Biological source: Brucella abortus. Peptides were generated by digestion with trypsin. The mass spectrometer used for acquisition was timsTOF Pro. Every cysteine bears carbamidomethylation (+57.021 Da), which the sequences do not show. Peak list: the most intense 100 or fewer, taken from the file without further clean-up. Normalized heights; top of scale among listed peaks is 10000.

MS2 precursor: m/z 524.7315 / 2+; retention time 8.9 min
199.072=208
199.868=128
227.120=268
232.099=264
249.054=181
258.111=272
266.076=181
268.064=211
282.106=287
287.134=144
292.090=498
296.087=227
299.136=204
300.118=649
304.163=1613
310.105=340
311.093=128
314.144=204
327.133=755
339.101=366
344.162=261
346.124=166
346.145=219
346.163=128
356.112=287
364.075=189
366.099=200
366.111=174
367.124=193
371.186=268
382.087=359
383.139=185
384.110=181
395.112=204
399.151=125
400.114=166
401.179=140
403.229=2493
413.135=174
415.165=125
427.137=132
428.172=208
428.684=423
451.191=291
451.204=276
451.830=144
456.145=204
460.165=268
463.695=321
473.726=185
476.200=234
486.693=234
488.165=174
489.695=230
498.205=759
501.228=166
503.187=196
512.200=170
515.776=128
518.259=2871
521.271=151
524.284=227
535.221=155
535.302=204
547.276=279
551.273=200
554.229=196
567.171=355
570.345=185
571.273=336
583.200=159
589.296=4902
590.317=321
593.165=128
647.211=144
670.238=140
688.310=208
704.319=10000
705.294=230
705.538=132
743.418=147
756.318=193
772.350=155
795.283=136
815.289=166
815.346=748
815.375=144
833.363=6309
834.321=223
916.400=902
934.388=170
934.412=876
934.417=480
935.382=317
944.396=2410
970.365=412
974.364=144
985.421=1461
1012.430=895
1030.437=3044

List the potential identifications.
NTEDADVER
Posterior probability: 99%

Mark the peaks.
y6	704.319
y7	833.363
y5	589.296
y4	518.259
y3	403.229
y2	304.163
y8-H2O	916.400
y8	934.412
b3-H2O	327.133
y7-H2O	815.346
y5-H2O	571.273
b4	460.165
b2-NH3	199.072
internal TED	346.124
y4-NH3	501.228
y2-NH3	287.134

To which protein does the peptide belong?
Tyrosine--tRNA ligase (tyrS, Q57DI5), residues 263 to 271.

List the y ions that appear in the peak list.
y2, y3, y4, y5, y6, y7 and y8.

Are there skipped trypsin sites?
No missed cleavages.

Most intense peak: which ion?
The annotation at m/z 704.319 is y6, which stands for the last 6 residues (DADVER), charge 1+.